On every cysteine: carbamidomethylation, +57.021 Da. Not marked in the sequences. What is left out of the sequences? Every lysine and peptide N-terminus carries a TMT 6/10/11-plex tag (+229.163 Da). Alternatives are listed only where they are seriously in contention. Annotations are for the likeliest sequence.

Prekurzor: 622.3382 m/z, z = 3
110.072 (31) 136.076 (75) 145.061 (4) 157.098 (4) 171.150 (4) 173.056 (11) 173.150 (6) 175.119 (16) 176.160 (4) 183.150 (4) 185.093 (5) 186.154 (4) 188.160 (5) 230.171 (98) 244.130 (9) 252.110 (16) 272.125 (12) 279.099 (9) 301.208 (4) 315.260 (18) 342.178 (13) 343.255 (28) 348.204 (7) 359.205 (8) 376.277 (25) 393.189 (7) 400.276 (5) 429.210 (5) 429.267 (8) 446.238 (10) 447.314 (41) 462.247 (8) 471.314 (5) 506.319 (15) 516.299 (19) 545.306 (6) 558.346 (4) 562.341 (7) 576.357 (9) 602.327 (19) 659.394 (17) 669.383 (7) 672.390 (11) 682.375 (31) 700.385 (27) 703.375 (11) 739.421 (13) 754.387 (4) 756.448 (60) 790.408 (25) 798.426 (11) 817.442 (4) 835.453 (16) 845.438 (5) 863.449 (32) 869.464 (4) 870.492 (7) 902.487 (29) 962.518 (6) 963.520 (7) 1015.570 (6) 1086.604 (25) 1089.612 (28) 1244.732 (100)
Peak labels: 136.076 = immonium Y; 175.119 = y1+; 230.171 = cleaved tag; 244.130 = int. GVS; 272.125 = int. SPS; 301.208 = b1+; 342.178 = y3-NH3+; 359.205 = y3+; 429.210 = y4-NH3+; 429.267 = b2+; 446.238 = y4+; 516.299 = b3+; 545.306 = y5+; 602.327 = y6+; 672.390 = a5+; 682.375 = b5-H2O+; 700.385 = b5+; 703.375 = y7+; 790.408 = y8+; 835.453 = a6+; 845.438 = b6-H2O+; 863.449 = b6+; 962.518 = b7+; 963.520 = b7+ iso1
Top candidate: AQSPSYVISTGVSPSR [0.99]
Chemical formula: C78[13C]4H134N21[15N]O27
Mass error: +1.8 ppm
Share of listed intensity explained: 44%
Backbone bonds with an ion: 13 of 15
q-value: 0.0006
Source protein: Plakophilin-4 (PKP4, Q99569)
Residues: 219-234
Measured neutral mass: 1863.993 Da
Stretches of unproven order: P4-S5, P14-S15

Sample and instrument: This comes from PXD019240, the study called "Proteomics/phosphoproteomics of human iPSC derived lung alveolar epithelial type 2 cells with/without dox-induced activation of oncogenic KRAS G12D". Derived from Homo sapiens. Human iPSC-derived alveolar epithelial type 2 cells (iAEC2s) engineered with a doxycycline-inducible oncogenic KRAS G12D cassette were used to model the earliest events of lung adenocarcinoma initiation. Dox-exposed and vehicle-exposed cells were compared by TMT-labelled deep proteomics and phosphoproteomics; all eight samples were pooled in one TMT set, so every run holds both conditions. Sample conditions: strain: iPSC line with NKX2-1 GFP and SFTPC tdTomato reporters; material: iPSC-derived alveolar epithelial type 2 cells; genotype: doxycycline-inducible KRAS G12D in AAVS1; extract: whole proteome; tmt mix: doxycycline vs vehicle. Proteins were proteolysed with trypsin. Instrument = Q Exactive HF-X. Peaks come from MaxQuant's processed lists, in which most multiply charged fragments are given as 1+.